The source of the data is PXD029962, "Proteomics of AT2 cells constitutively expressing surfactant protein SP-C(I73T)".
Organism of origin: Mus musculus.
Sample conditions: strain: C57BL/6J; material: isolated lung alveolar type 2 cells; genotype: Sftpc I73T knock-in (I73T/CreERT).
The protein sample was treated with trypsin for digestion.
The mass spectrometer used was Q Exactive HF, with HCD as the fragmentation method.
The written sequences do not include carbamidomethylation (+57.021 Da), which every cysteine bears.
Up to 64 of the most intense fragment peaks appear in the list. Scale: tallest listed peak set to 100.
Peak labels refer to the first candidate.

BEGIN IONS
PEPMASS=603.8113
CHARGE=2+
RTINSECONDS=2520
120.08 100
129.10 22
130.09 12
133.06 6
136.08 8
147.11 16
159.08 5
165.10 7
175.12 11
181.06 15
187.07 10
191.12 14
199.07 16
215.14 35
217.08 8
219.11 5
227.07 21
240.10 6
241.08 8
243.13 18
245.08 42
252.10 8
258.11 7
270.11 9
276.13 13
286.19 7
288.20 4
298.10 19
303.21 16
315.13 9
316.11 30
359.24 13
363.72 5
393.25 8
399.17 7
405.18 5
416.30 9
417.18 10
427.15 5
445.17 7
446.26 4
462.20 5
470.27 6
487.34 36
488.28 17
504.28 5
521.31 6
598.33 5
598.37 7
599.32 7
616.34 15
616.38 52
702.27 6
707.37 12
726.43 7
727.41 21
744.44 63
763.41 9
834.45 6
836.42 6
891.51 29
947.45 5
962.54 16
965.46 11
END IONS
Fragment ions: 147.11: y1 +K, 303.21: y2 +R, 416.30: y3 +I, 487.34: y4 +A, 616.38: y5 +E, 744.44: y6 +Q, 891.51: y7 +F, 446.26: y7++, 962.54: y8 +A, 245.08: b2 +ED, 316.11: b3 +A, 129.10: y1-H2O, 130.09: y1-NH3, 286.19: y2-NH3, 598.37: y5-H2O, 726.43: y6-H2O, 727.41: y6-NH3, 363.72: y6-H2O++, 227.07: b2-H2O, 298.10: b3-H2O, 445.17: b4-H2O, 702.27: b6-H2O, 217.08: a2, 159.08: internal DA-CO, 187.07: internal DA, 191.12: internal AF-CO, 219.11: internal AF, 240.10: internal QE-H2O, 258.11: internal QE, 276.13: internal FQ, 405.18: internal FQE, 462.20: internal DAFQ, 470.27: internal EAIR, 120.08: imm(F)
Ranking:
1. EDAFQEAIRK (99%)
Calculated mass: 1205.6041 Da
Precursor mass error: +3.3 ppm
Taxon: Mus musculus
Precursor neutral mass: 1205.608 Da